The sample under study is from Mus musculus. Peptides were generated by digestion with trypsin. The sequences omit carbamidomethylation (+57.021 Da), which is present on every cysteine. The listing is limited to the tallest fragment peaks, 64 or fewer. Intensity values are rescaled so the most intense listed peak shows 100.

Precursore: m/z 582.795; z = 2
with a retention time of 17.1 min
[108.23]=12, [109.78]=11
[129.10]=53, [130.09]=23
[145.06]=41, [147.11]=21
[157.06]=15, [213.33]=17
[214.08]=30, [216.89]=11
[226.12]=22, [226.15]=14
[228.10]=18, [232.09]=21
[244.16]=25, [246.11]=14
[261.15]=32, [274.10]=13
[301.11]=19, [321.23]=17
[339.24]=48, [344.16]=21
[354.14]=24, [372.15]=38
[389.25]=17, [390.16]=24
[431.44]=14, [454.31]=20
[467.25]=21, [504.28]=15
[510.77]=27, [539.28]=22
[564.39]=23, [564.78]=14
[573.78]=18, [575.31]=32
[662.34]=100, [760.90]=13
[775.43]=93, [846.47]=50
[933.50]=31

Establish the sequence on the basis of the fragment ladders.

A precursor at m/z 582.795 with charge 2+ means a neutral mass of 1163.575 Da.

The y-ion series, read from the C-terminus, with a start of 19.018 (water plus a proton):
y1 147.11: +128.09 = K
y2 261.15: +114.04 = N
y3 389.25: +128.10 = K
y4 504.28: +115.03 = D
y5 575.31: +71.03 = A
y6 662.34: +87.03 = S
y7 775.43: +113.09 = L/I
y8 846.47: +71.04 = A
y9 933.50: +87.03 = S
Going from the last y ion to the whole peptide (MH+): 231.08 = tentatively A + C(+57.02), order unknown

The b series goes from the N-terminus, and its starting value is a proton (1.007):
b2 145.06: +144.05 = tentatively G + S, order unknown
b3 232.09: +87.03 = S
b5 390.16: +158.07 = tentatively A + S, or G + T, order unknown

What the steps support is [gap 144.05]SSALSADKNK; they leave the rest open. Mass does not tell L from I, so L stands for either.

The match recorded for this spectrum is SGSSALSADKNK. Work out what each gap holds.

144.05 = SG (calculated 144.053)
The whole peptide comes to 1163.578 Da, against 1163.575 measured.

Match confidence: confident
Peak annotations: 129.10 [y1-H2O+], 130.09 [y1-NH3+], 145.06 [b2+], 147.11 [y1+], 214.08 [b3-H2O+], 228.10 [SSA-H2O internal], 232.09 [b3+], 246.11 [SSA internal], 261.15 [y2+], 301.11 [b4-H2O+], 372.15 [b5-H2O+], 389.25 [y3+], 390.16 [b5+], 467.25 [y9++], 504.28 [y4+], 510.77 [y10++], 539.28 [y11++], 573.78 [p-H2O++], 575.31 [y5+], 662.34 [y6+], 775.43 [y7+], 846.47 [y8+], 933.50 [y9+]